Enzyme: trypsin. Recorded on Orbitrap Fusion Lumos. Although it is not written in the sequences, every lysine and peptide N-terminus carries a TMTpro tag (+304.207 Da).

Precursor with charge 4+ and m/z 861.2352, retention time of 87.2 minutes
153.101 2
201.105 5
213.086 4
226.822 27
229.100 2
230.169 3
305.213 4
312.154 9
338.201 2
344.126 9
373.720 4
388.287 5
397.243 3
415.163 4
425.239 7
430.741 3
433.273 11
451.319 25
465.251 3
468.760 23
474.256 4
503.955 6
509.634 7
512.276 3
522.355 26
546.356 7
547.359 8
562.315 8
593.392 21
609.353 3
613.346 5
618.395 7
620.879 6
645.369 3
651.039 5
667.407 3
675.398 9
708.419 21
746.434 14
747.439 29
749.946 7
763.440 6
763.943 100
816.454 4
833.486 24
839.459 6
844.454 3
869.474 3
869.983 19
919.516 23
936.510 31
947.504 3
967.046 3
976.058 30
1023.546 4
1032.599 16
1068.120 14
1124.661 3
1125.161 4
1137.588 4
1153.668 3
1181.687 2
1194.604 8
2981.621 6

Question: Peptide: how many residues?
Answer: It has 26 residues.

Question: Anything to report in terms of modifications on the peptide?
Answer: The answer is no.

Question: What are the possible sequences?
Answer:
#1 GAELANSFKPDVIIALGGGSPMDAAK [almost certain, 99%]

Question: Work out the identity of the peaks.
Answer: 201.105 is internal PM-CO, 213.086 is internal PD, 229.100 is internal PM, 305.213 is intact tag, 312.154 is internal PDV, 344.126 is internal PMD, 415.163 is internal PMDA, 425.239 is internal PDVI, 433.273 is b2, 451.319 is y1, 468.760 is y6 2+, 512.276 is y7 2+, 522.355 is y2, 562.315 is b3, 593.392 is y3, 667.407 is internal SFK, 675.398 is b4, 708.419 is y4, 746.434 is b5, 763.943 is b9 2+, 839.459 is y5, 869.983 is b11 2+, 919.516 is b12 2+, 936.510 is y6, 947.504 is b7, 967.046 is b13-H2O 2+, 976.058 is b13 2+, 1023.546 is y7, 1032.599 is b14 2+, 1068.120 is b15 2+, 1124.661 is b16 2+, 1125.161 is b16 2+ isotope, 1137.588 is y9, 1181.687 is b18 2+, 1194.604 is y10